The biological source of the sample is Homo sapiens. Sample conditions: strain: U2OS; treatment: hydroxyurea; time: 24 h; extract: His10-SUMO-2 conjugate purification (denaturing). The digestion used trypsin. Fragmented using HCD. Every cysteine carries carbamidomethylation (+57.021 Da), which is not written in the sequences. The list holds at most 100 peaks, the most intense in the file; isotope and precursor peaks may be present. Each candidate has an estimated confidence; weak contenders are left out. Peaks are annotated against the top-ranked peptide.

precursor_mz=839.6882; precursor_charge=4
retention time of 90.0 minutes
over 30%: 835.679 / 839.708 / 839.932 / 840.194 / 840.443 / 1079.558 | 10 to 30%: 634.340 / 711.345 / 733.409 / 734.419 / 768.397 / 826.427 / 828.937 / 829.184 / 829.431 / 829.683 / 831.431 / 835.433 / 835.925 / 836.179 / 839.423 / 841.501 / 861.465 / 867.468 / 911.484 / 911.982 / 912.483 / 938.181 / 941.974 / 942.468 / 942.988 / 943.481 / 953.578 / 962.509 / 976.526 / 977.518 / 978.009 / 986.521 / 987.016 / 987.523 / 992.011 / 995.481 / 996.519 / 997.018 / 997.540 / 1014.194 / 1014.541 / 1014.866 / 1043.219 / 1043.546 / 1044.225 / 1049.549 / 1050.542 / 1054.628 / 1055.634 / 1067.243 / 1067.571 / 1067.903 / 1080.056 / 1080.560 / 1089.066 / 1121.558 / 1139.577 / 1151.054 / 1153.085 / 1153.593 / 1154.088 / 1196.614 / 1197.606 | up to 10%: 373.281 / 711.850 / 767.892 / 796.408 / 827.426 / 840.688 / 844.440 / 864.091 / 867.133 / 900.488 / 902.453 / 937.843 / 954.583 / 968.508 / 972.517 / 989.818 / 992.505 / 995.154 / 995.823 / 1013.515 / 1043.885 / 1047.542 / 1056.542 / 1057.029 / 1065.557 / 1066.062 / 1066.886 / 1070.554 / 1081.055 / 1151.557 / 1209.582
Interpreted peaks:
y3 +LLK 373.281
y15²⁺ 826.427
y17²⁺ +GL 911.484
y19²⁺ +GL 996.519
y23²⁺ 1153.593
y25³⁺ +RH 867.133
y27³⁺ +IV 937.843
y29³⁺ +ND 1014.194
y30³⁺ +S 1043.219
b14²⁺ 711.345
b15²⁺ +L 767.892
b16²⁺ +G 796.408
b27³⁺ 902.453
b29³⁺ +YD 995.154
b31³⁺ +LL 1070.554
y5-NH3 634.340
y6-NH3 733.409
b17-NH3²⁺ 844.440
parent-NH3⁴⁺ 835.433
b14²⁺ isotope 711.850
y6-NH3 isotope 734.419
b15²⁺ isotope 768.397
parent-NH3⁴⁺ isotope 835.679
parent-NH3⁴⁺ 2nd isotope 835.925
parent-NH3⁴⁺ 3rd isotope 836.179
y25³⁺ isotope 867.468
y17²⁺ isotope 911.982
y17²⁺ 2nd isotope 912.483
y27³⁺ isotope 938.181
b29³⁺ isotope 995.481
b29³⁺ 2nd isotope 995.823
y19²⁺ isotope 997.018
y30³⁺ isotope 1043.546
y30³⁺ 2nd isotope 1043.885
y30³⁺ 3rd isotope 1044.225
y23²⁺ isotope 1154.088
Peptide candidates: {"[Carbamyl]-NASNDIVRHGGSLGLGLAAMGTARQDVYDLLK": "99%"}
Formula: C142H235N45O47S | Calculated mass: 3354.7103 Da | Explained intensity: 33% | Backbone bonds with an ion: 13 of 31 | Protein match: 26S proteasome non-ATPase regulatory subunit 1 (PSMD1, Q99460) | Species: Homo sapiens | Measured neutral mass: 3354.724 Da | Order taken from the database: N1-A2, N4-D5, I6-V7, R8-H9, G10-L13, A18-V27, Y28-D29